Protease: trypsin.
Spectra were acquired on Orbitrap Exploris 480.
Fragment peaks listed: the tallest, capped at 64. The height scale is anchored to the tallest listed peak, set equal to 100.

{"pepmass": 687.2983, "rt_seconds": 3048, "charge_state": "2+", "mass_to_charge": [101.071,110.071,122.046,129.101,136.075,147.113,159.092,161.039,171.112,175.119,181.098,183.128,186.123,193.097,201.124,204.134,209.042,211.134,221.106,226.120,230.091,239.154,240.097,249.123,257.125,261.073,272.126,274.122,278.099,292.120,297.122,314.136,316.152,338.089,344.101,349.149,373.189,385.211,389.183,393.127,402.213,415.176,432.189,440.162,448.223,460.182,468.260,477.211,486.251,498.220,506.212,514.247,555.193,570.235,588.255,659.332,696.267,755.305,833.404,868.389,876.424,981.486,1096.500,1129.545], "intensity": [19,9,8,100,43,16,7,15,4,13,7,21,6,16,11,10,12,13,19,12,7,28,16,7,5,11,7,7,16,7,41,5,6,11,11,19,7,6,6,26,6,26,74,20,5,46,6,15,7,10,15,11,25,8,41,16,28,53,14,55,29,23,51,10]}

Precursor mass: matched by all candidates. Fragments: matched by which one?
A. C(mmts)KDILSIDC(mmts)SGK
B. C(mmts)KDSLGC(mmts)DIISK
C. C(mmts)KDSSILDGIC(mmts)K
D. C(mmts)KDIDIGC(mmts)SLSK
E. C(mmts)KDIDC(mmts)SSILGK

The answer is A. b and y ion matches: 10 for A, 5 for B, 5 for C, 7 for D and 8 for E.

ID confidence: 0.99
Peaks accounted for: 147.113 y1 +K, 204.134 y2 +G, 440.162 y4 +C(mmts)S, 555.193 y5 +D, 755.305 y7 +SI, 868.389 y8 +L, 1096.500 y10 +DI, 278.099 b2 +C(mmts)K, 393.127 b3 +D, 506.212 b4 +I, 129.101 y1-H2O, 186.123 y2-H2O, 261.073 b2-NH3, 316.152 int. SID